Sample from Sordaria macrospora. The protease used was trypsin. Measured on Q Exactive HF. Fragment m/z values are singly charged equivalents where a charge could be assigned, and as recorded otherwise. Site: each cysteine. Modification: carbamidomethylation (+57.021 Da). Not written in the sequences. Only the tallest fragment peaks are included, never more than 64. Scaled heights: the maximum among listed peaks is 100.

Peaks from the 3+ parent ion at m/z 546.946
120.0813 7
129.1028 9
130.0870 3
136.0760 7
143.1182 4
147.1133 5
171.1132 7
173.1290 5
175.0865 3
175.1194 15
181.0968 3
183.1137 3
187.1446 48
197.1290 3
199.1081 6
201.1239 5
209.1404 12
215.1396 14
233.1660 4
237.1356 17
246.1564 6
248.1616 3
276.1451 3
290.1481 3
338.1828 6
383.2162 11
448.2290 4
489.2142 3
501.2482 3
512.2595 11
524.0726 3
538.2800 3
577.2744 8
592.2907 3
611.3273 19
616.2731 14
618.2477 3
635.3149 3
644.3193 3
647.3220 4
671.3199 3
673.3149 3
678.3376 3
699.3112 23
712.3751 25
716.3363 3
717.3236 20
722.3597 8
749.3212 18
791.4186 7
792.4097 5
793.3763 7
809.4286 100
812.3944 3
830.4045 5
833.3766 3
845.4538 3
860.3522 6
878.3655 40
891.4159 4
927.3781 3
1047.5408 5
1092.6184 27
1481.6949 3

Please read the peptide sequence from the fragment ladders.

Precursor neutral mass is 1637.816 Da (m/z 546.946, charge state 3+).

In the y series, reading runs from the C-terminus and begins at water plus a proton (19.018):
y1 175.1194: +156.1016 = R
y2 246.1564: +71.0370 = A
y3 383.2162: +137.0598 = H
y4 512.2595: +129.0433 = E
y5 611.3273: +99.0678 = V
y6 712.3751: +101.0478 = T
y7 809.4286: +97.0535 = P
From the final y ion to the full peptide (MH+): 829.39 = a stretch that the mass alone does not identify

With a proton (1.007) as the starting point, the b ladder from the N-terminus reads:
b2 237.1356: +236.1283 = a gap (could be H + V, in either order)
b3 338.1828: +101.0472 = T
b4 501.2482: +163.0654 = Y
b5 616.2731: +115.0249 = D
b6 717.3236: +101.0505 = T
b7 830.4045: +113.0809 = L/I

The steps fix [236.1283]TYDTLPTVEHAR, where a mass stands for residues that they leave open. L stands for leucine or isoleucine, which have the same mass.

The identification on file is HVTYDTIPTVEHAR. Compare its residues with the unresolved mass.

236.1283 Da is HV, whose residues add up to 236.127.
Peptide mass: 1637.816 Da (calculated).

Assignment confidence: 99%
Ion assignments:
  809.4286 y7
  187.1446 internal TI-CO
  712.3751 y6
  699.3112 b6-H2O
  717.3236 b6
  611.3273 y5
  237.1356 b2
  175.1194 y1
  616.2731 b5
  215.1396 internal TI
  209.1404 a2
  512.2595 y4
  383.2162 y3
  791.4186 y7-H2O
  136.0760 Imm-Y
  171.1132 internal PT-CO
  199.1081 internal PT
  246.1564 y2
  338.1828 b3
  792.4097 y7-NH3
  173.1290 internal VT-CO
  830.4045 b7
  201.1239 internal VT
  812.3944 b7-H2O
  501.2482 b4
  183.1137 internal VT-H2O
  181.0968 internal PT-H2O
  635.3149 internal PTVEHA
  197.1290 internal TI-H2O